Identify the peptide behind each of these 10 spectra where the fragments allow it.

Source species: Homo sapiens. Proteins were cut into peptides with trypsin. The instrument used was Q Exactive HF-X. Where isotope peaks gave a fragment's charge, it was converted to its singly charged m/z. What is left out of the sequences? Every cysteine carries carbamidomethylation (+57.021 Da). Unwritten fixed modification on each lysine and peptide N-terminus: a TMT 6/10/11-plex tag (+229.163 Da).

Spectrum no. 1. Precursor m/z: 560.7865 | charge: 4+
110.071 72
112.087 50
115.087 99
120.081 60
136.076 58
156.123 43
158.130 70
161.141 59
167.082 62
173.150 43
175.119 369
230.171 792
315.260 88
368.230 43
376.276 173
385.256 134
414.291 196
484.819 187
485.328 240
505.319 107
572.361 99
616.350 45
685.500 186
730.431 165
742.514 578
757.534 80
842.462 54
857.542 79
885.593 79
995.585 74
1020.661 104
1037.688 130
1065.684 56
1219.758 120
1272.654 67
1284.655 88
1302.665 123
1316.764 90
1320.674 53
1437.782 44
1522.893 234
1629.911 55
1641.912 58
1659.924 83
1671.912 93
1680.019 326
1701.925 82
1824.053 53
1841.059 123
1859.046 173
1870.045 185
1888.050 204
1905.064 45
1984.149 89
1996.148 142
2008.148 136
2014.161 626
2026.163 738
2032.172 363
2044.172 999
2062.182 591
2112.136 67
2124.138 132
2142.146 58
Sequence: IAASSS[Phospho]FRS[Phospho]SDKPIR
Assignment confidence: 0.25
Other contenders: IAASSS[Phospho]FRSS[Phospho]DKPIR (0.20); IAASS[Phospho]SFRS[Phospho]SDKPIR (0.20); IAASS[Phospho]SFRSS[Phospho]DKPIR (0.15)
Same sequence; the site is what is uncertain.
Protein: Endophilin-A2 (SH3GL1, Q99961) | Organism: Homo sapiens
Identified fragments (top candidate):
m/z 112.087: imm R-NH3
m/z 120.081: imm F
m/z 175.119: y1+
m/z 230.171: whole tag
m/z 315.260: a1+
m/z 368.230: y3-NH3+
m/z 385.256: y3+
m/z 414.291: b2+
m/z 485.328: b3+
m/z 572.361: b4+
m/z 742.514: y4+
m/z 857.542: y5+
m/z 1316.764: y9-H3PO4+

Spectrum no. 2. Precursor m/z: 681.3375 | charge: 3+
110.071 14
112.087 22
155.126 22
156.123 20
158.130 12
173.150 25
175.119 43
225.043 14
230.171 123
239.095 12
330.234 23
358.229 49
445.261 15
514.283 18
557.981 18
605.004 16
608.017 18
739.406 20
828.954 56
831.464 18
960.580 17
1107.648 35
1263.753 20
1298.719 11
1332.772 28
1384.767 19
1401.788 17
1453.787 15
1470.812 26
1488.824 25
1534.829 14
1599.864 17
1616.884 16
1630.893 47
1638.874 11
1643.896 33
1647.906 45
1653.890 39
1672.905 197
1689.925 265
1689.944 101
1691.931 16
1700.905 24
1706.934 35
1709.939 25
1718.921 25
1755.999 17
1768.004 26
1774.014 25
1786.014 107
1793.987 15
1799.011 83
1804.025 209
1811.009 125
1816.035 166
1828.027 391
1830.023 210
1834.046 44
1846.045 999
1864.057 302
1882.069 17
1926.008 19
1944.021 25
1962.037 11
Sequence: QSS[Phospho]S[Phospho]RFNLSKNR
Assignment confidence: 0.85
PTMs: phosphorylation on S3 and phosphorylation on S4 | Matched intensity: 9% | Protein: Serine/threonine-protein phosphatase 2A 56 kDa regulatory subunit delta isoform (PPP2R5D, Q14738) | Organism: Homo sapiens | Order taken from the database: N7-N11
Identified fragments:
m/z 112.087: imm R-NH3
m/z 175.119: y1+
m/z 230.171: whole tag
m/z 330.234: a1+
m/z 358.229: b1+
m/z 445.261: b2+
m/z 514.283: b3-H3PO4+
m/z 960.580: y6+
m/z 1107.648: y7+
m/z 1263.753: y8+
m/z 1332.772: y9-H3PO4+

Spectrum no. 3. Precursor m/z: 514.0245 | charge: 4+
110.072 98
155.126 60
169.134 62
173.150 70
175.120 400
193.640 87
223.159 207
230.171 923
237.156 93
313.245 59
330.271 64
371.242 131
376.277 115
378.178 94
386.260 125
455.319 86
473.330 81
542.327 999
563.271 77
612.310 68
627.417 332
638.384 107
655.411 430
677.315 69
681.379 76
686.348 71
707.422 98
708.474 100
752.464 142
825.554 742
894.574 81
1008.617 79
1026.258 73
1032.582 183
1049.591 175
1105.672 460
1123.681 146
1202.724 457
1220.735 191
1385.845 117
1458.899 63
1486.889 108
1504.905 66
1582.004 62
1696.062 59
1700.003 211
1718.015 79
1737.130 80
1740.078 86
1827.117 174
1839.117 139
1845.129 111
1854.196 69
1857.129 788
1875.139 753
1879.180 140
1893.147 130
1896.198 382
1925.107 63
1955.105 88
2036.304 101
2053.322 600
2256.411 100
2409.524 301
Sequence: RSS[Phospho]LPPNS[Phospho]PKPVR
Assignment confidence: 0.90
Other contenders: RS[Phospho]SLPPNS[Phospho]PKPVR (0.10)
Same sequence; the site is what is uncertain.
PTMs: phosphorylation on S3 and phosphorylation on S8 | Matched intensity: 40% | Protein: C-myc promoter-binding protein (DENND4A, Q7Z401) | Organism: Homo sapiens | Order taken from the database: S3-S8, P9-K10, P11-V12
Identified fragments (top candidate):
m/z 175.120: y1+
m/z 193.640: b1++
m/z 230.171: whole tag
m/z 237.156: b2++
m/z 371.242: y3+
m/z 542.327: b3-H3PO4+
m/z 612.310: a3+
m/z 655.411: b4-H3PO4+
m/z 752.464: b5-H3PO4+
m/z 825.554: y5+
m/z 894.574: y6-H3PO4+
m/z 1008.617: y7-H3PO4+
m/z 1105.672: y8-H3PO4+
m/z 1202.724: y9-H3PO4+

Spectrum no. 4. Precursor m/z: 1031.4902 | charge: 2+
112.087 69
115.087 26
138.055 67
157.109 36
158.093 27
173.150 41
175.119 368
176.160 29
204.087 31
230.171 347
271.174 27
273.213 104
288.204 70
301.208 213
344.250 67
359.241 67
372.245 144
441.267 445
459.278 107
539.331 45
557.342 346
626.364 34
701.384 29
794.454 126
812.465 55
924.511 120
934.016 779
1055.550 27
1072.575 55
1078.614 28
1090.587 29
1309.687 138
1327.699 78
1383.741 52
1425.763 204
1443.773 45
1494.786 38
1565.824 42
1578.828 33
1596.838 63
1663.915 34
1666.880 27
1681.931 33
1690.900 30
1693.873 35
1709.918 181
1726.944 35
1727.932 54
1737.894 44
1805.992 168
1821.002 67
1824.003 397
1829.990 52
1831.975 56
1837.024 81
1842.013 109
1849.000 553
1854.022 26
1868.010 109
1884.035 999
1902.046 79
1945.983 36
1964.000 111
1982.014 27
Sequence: AAS[Phospho]PYSQRPAS[Phospho]PTAIR
Assignment confidence: 0.80
Other contenders: AAS[Phospho]PYSQRPASPT[Phospho]AIR (0.15)
Same sequence; the site is what is uncertain.
Protein: Plakophilin-4 (PKP4, Q99569) | Organism: Homo sapiens
Identified fragments (top candidate):
m/z 112.087: imm R-NH3
m/z 157.109: y1-H2O+
m/z 158.093: y1-NH3+
m/z 175.119: y1+
m/z 230.171: whole tag
m/z 271.174: y2-NH3+
m/z 273.213: a1+
m/z 288.204: y2+
m/z 301.208: b1+
m/z 344.250: a2+
m/z 359.241: y3+
m/z 372.245: b2+
m/z 441.267: b3-H3PO4+
m/z 539.331: y5-H2O+
m/z 557.342: y5+
m/z 626.364: y6-H3PO4+
m/z 701.384: b5-H3PO4+
m/z 794.454: y8-H3PO4+
m/z 1072.575: b8-H3PO4+
m/z 1078.614: y10-H3PO4+
m/z 1425.763: y13-H3PO4+

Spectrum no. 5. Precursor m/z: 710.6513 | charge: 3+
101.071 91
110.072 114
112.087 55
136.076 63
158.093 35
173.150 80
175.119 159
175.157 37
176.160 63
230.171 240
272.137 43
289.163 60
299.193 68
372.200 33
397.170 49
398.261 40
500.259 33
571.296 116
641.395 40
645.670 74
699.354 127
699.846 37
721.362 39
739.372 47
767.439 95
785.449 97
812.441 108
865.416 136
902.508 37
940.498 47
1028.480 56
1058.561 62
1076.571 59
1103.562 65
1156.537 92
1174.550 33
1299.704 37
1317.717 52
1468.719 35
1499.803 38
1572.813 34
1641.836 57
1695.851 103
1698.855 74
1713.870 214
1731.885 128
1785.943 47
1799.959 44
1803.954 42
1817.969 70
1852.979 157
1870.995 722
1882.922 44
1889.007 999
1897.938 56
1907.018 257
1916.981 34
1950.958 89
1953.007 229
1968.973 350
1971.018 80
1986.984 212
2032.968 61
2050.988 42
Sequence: S[Phospho]VSRGSY[Phospho]QLQAQM[Oxidation]NR
Assignment confidence: 0.70
Other contenders: S[Phospho]VSRGS[Phospho]YQLQAQM[Oxidation]NR (0.25)
Same sequence; the site is what is uncertain.
Protein: WD repeat-containing protein 13 (WDR13, Q9H1Z4) | Organism: Homo sapiens
Identified fragments (top candidate):
m/z 101.071: imm Q
m/z 112.087: imm R-NH3
m/z 136.076: imm Y
m/z 158.093: y1-NH3+
m/z 175.119: y1+
m/z 230.171: whole tag
m/z 272.137: y2-NH3+
m/z 289.163: y2+
m/z 372.200: y3-CH4SO+
m/z 397.170: b1+
m/z 398.261: b2-H3PO4+
m/z 500.259: y4-CH4SO+
m/z 571.296: y5-CH4SO+
m/z 641.395: b4-H3PO4+
m/z 699.354: b10-H3PO4++
m/z 721.362: b4-H2O+
m/z 739.372: b4+
m/z 785.449: b6-H3PO4+
m/z 812.441: y7-CH4SO+
m/z 865.416: b6-H2O+
m/z 940.498: y8-CH4SO+
m/z 1028.480: b7-H3PO4+
m/z 1156.537: b8-H3PO4+
m/z 1468.719: b11-H3PO4+

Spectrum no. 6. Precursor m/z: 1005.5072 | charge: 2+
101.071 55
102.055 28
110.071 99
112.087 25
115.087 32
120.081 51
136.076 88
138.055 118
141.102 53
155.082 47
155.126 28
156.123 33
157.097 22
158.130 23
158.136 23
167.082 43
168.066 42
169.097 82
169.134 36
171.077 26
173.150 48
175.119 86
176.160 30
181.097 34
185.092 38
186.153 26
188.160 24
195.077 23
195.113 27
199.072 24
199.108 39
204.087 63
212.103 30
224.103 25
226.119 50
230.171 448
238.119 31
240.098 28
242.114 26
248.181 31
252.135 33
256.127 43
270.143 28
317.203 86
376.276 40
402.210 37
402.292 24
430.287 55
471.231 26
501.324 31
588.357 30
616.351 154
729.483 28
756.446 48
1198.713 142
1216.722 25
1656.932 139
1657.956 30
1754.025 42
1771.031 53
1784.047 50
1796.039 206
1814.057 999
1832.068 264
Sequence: SLADIGKTVS[Phospho]S[Phospho]ASR
Assignment confidence: 0.30
Other contenders: SLADIGKTVS[Phospho]SAS[Phospho]R (0.20); SLADIGKT[Phospho]VSS[Phospho]ASR (0.20); SLADIGKT[Phospho]VSSAS[Phospho]R (0.15)
Same sequence; the site is what is uncertain.
Protein: Electrogenic sodium bicarbonate cotransporter 1 (SLC4A4, Q9Y6R1) | Organism: Homo sapiens
Identified fragments (top candidate):
m/z 112.087: imm R-NH3
m/z 175.119: y1+
m/z 230.171: whole tag
m/z 317.203: b1+
m/z 402.210: y4-H3PO4+
m/z 402.292: a2+
m/z 430.287: b2+
m/z 501.324: b3+
m/z 588.357: a4+
m/z 616.351: b4+

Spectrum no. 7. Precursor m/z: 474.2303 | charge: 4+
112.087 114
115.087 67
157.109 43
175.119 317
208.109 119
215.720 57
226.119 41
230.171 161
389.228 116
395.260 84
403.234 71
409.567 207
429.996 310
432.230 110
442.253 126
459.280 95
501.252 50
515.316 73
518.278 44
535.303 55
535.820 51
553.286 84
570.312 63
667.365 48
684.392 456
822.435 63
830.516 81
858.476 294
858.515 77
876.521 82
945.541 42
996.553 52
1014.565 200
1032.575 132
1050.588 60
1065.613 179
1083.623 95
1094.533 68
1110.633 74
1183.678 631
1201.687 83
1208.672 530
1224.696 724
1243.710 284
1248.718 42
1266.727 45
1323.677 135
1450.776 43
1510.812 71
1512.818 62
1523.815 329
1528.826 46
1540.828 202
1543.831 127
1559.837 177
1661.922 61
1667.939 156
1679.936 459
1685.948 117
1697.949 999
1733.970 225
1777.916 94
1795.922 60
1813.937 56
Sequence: SDSKS[Phospho]S[Phospho]PQAGRR
Assignment confidence: 0.75
Other contenders: SDS[Phospho]KSS[Phospho]PQAGRR (0.10)
Same sequence; the site is what is uncertain.
Protein: F-actin-uncapping protein LRRC16A (CARMIL1, Q5VZK9) | Organism: Homo sapiens
Identified fragments (top candidate):
m/z 112.087: imm R-NH3
m/z 157.109: y1-H2O+
m/z 175.119: y1+
m/z 230.171: whole tag
m/z 432.230: b2+
m/z 442.253: y4-NH3+
m/z 459.280: y4+
m/z 501.252: b3-H2O+
m/z 570.312: y5-NH3+
m/z 667.365: y6-NH3+
m/z 684.392: y6+
m/z 858.515: b4-H2O+
m/z 876.521: b4+
m/z 945.541: b5-H3PO4+

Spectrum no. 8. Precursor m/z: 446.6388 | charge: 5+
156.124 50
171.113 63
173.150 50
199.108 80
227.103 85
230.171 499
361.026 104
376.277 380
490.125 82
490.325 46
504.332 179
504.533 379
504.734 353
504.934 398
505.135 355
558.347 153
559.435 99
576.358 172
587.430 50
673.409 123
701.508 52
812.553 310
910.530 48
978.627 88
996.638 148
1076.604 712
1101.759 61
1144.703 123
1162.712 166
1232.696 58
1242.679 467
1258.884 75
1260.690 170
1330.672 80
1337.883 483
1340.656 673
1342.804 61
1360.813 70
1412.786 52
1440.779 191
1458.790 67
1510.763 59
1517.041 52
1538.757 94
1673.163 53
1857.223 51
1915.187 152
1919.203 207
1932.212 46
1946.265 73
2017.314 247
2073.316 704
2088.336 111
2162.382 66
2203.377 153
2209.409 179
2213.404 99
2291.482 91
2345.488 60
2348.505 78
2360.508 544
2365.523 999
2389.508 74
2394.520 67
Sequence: KRS[Phospho]PSPS[Phospho]PTPEAK
Assignment confidence: 0.60
Other contenders: KRS[Phospho]PS[Phospho]PSPTPEAK (0.30); KRS[Phospho]PSPSPT[Phospho]PEAK (0.05)
Same sequence; the site is what is uncertain.
Protein: SWI/SNF complex subunit SMARCC2 (SMARCC2, Q8TAQ2) | Organism: Homo sapiens
Identified fragments (top candidate):
m/z 230.171: whole tag
m/z 376.277: y1+
m/z 558.347: y3-H2O+
m/z 559.435: a1+
m/z 576.358: y3+
m/z 587.430: b1+
m/z 673.409: y4+
m/z 812.553: b3-H3PO4+
m/z 910.530: b3+
m/z 996.638: b5-H3PO4+
m/z 1076.604: b5-H2O+
m/z 1260.690: b7-H3PO4+
m/z 1340.656: b7-H2O+
m/z 1458.790: b9-H3PO4+
m/z 1538.757: b9-H2O+

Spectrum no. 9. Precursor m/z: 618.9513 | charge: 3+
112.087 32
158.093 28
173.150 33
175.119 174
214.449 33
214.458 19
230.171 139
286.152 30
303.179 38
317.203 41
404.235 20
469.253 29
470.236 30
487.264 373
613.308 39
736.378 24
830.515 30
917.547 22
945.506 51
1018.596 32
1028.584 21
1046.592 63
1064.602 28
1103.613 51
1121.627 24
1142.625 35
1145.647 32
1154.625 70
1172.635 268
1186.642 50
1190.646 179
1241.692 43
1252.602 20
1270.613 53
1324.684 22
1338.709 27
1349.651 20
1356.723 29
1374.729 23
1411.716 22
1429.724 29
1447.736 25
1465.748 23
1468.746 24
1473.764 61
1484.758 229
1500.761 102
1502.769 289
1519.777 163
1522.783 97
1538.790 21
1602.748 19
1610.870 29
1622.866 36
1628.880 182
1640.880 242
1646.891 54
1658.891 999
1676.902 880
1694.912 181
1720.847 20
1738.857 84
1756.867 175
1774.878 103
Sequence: SSS[Phospho]KSEGS[Phospho]PSQR
Assignment confidence: 0.80
Other contenders: SSSKS[Phospho]EGS[Phospho]PSQR (0.15)
Same sequence; the site is what is uncertain.
Protein: Mitogen-activated protein kinase kinase kinase kinase 4 (MAP4K4, O95819) | Organism: Homo sapiens
Identified fragments (top candidate):
m/z 112.087: imm R-NH3
m/z 158.093: y1-NH3+
m/z 175.119: y1+
m/z 230.171: whole tag
m/z 286.152: y2-NH3+
m/z 303.179: y2+
m/z 317.203: b1+
m/z 404.235: b2+
m/z 469.253: y4-H2O+
m/z 470.236: y4-NH3+
m/z 487.264: y4+
m/z 613.308: y6-H3PO4+
m/z 830.515: b4-H3PO4+
m/z 917.547: b5-H3PO4+
m/z 1046.592: b6-H3PO4+
m/z 1103.613: b7-H3PO4+
m/z 1186.642: y9-H3PO4+
m/z 1270.613: b8-H3PO4+

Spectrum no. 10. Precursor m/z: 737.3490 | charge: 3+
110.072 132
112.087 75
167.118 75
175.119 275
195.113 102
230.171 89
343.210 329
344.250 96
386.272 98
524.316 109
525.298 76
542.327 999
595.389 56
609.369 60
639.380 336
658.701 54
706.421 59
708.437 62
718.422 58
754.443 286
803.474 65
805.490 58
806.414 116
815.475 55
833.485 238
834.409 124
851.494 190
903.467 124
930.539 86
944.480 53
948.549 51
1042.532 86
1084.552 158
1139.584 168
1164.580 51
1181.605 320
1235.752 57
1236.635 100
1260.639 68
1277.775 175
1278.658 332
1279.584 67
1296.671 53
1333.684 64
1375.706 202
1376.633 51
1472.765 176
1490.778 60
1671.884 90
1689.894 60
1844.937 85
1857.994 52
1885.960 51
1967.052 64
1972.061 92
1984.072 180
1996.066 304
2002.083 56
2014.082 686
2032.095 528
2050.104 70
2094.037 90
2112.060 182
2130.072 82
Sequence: RSS[Phospho]PPPPPSGSSSRT[Phospho]PAR
Assignment confidence: 0.35
Other contenders: RSS[Phospho]PPPPPSGSSS[Phospho]RTPAR (0.15); RSS[Phospho]PPPPPSGSS[Phospho]SRTPAR (0.10); RSS[Phospho]PPPPPSGS[Phospho]SSRTPAR (0.10)
Same sequence; the site is what is uncertain.
Identified fragments (top candidate):
m/z 112.087: imm R-NH3
m/z 167.118: int PP-CO
m/z 175.119: y1+
m/z 195.113: int PP
m/z 230.171: whole tag
m/z 343.210: y3+
m/z 386.272: b1+
m/z 542.327: b3-H3PO4+
m/z 639.380: b4-H3PO4+
m/z 806.414: a5+
m/z 833.485: b6-H3PO4+
m/z 834.409: b5+
m/z 930.539: b7-H3PO4+
m/z 1084.552: y11-H3PO4+
m/z 1181.605: y12-H3PO4+
m/z 1278.658: y13-H3PO4+
m/z 1279.584: y12+
m/z 1375.706: y14-H3PO4+
m/z 1376.633: y13+
m/z 1472.765: y15-H3PO4+